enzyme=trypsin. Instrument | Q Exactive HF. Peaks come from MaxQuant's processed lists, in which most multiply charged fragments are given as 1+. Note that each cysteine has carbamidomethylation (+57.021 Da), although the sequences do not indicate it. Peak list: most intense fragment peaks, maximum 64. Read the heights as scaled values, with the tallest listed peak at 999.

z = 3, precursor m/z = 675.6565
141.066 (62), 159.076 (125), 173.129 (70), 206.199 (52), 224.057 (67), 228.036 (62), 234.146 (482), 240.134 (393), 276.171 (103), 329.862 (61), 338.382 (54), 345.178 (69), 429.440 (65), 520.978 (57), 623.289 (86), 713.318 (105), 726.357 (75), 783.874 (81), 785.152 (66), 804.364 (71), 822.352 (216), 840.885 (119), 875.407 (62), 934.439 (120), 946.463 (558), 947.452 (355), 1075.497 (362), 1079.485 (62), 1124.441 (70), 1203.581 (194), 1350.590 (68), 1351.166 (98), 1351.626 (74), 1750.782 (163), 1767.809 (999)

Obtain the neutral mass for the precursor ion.
Computed: 2023.948 Da. Method: (m/z − 1.00728) × 3.

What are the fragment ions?
234.146 = y2 +SK, 946.463 = y8, 1075.497 = y9 +E, 1203.581 = y10 +K, 726.357 = y12^2+ +TF, 783.874 = y13^2+ +D, 840.885 = y14^2+ +N, 1767.809 = y15 +S, 159.076 = b2 +GT, 345.178 = b4 +VS, 822.352 = b8, 1079.485 = b10 +KE, 1750.782 = y15-NH3, 875.407 = y15-H2O^2+, 141.066 = b2-H2O, 240.134 = b3-H2O, 804.364 = b8-H2O, 623.289 = b12-H2O^2+, 276.171 = internal FK, 713.318 = internal PSQRED

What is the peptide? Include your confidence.
GTVSNDTFKEPSQREDSK
Probability correct: 0.99
Next best: -

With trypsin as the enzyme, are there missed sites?
2 found, after K9 and R14.

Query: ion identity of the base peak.
m/z 1767.809, ion y15, the last 15 residues (SNDTFKEPSQREDSK), charge 1+.